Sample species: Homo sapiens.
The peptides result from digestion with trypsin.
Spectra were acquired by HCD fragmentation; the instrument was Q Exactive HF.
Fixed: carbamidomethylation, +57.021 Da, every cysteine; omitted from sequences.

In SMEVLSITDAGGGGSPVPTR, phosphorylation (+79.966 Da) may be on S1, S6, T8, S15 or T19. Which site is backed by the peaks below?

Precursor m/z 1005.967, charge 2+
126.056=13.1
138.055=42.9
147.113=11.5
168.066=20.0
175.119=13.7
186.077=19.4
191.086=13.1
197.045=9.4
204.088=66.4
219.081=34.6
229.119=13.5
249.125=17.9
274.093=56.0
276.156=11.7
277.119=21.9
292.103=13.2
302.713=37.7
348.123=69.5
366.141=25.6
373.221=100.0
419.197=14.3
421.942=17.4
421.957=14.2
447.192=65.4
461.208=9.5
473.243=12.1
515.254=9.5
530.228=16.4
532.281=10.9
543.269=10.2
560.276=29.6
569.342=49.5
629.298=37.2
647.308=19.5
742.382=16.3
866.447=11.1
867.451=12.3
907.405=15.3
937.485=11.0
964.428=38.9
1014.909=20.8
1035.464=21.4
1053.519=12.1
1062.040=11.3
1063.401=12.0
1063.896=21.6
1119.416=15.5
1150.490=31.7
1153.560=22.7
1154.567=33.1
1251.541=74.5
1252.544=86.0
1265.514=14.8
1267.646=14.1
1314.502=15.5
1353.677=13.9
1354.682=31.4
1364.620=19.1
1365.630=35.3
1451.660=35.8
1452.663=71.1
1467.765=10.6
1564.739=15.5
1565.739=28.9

The residue carrying it is S15: SMEVLSITDAGGGGS(+79.97)PVPTR. Take y3 at 373.221 and y5 at 569.342: this evidence fits S15 and not T19. The signal assigned to y10 at 964.428, y11 at 1035.464 and y12 at 1150.490 is compatible with S15 and not with T8. y10 at 964.428, y12 at 1150.490 and y13 at 1251.541 will fit S15 but will not fit S6.

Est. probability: 0.99
Labelled peaks:
175.119  y1
191.086  a2
219.081  b2
229.119  int EV
348.123  b3
373.221  y3
419.197  a4
447.192  b4
473.243  int MEVL
532.281  a5
560.276  b5
569.342  y5
629.298  b6-H2O
647.308  b6
742.382  b7-H2O
866.447  y10-H3PO4
867.451  y10-H3PO4 13C
907.405  y9
937.485  y11-H3PO4
964.428  y10
1035.464  y11
1150.490  y12
1153.560  y13-H3PO4
1251.541  y13
1252.544  y13 13C
1353.677  y15-H3PO4
1364.620  y14
1451.660  y15
1564.739  y16
1565.739  y16 13C